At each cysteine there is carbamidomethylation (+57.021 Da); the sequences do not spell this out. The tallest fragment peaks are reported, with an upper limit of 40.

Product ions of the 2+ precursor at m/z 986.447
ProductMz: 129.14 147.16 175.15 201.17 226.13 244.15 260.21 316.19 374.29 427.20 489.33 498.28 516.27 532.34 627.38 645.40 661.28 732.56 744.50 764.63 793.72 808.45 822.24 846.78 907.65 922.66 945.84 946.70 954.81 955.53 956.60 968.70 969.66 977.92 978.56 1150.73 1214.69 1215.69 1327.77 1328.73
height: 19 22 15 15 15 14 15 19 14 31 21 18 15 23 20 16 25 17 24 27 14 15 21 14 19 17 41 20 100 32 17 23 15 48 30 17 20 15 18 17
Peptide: ESLDAELDKYM(+15.99)GDDNIK
P(correct): 0.99
Molecular formula: C82H130N20O34S; Theoretical neutral mass: 1970.8779 Da; Intensity explained: 44%; Bonds covered: 11 of 16; From protein: Chromatin target of PRMT1 protein C-terminal domain-containing protein (TGME49_297430, A0A125YLE7); Organism: Toxoplasma gondii; Measured neutral mass: 1970.879 Da; Order not fixed by the main ion series: E1-L3, D8-Y10, G12-D13
Assigned peaks: {"129.14": "y1-H2O", "147.16": "y1", "260.21": "y2", "374.29": "y3", "427.20": "b4-H2O", "489.33": "y4", "498.28": "b5-H2O", "516.27": "b5", "627.38": "b6-H2O", "645.40": "b6", "661.28": "y6", "764.63": "y13++", "808.45": "y7", "822.24": "y14++", "977.92": "precursor-H2O++", "1214.69": "y10", "1215.69": "y10 isotope", "1327.77": "y11", "1328.73": "y11 isotope"}

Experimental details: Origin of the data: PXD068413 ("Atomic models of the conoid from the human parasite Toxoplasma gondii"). This sample is of Toxoplasma gondii origin. The proteins had been digested by trypsin. Mass spectrometer used: Orbitrap Eclipse. Fragment masses are of low resolution, good to about 0.5 m/z.